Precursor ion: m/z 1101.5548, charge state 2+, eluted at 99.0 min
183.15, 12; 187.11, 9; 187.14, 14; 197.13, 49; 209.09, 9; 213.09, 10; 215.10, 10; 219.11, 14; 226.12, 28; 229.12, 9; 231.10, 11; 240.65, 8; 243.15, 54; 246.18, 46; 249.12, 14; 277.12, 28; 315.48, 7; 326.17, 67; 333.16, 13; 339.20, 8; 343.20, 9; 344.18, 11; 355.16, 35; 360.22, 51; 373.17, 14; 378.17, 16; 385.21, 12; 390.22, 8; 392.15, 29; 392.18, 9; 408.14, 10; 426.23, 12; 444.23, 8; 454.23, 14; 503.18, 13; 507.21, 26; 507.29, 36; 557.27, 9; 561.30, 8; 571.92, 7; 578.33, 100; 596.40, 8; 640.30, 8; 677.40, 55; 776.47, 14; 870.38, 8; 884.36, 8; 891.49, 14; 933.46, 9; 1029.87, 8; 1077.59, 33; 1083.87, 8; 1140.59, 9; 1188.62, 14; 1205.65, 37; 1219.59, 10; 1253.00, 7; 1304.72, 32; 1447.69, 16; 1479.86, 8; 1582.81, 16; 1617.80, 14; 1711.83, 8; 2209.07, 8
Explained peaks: y2+ 246.18 | y3+ 360.22 | y4+ 507.29 | y5+ 578.33 | y6+ 677.40 | y7+ 776.47 | y8+ 891.49 | y10+ 1077.59 | y11+ 1205.65 | y12+ 1304.72 | y14+ 1582.81 | b3+ 344.18 | y3-NH3+ 343.20 | y5-NH3+ 561.30 | y11-NH3+ 1188.62 | b2-H2O+ 197.13 | b3-H2O+ 326.17 | a2+ 187.14 | int. SV 187.11 | int. TE-H2O 213.09 | int. VD 215.10 | int. AF 219.11 | int. TE 231.10 | int. NK 243.15 | int. EF-CO 249.12 | int. EF 277.12 | int. AFN 333.16 | int. TEF 378.17 | int. DVVA 385.21 | int. FNK 390.22 | int. FED 392.15 | int. EDY 408.14 | int. TEFE 507.21
Candidates, best first:
  ITEFEDYVQSVDVVAFNKV, confident
Monoisotopic mass: 2201.0892 Da
Mass error: +2.6 ppm
Explained intensity: 72%
Bonds covered: 12 of 18

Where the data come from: Digestion protease: trypsin. Run on Q Exactive.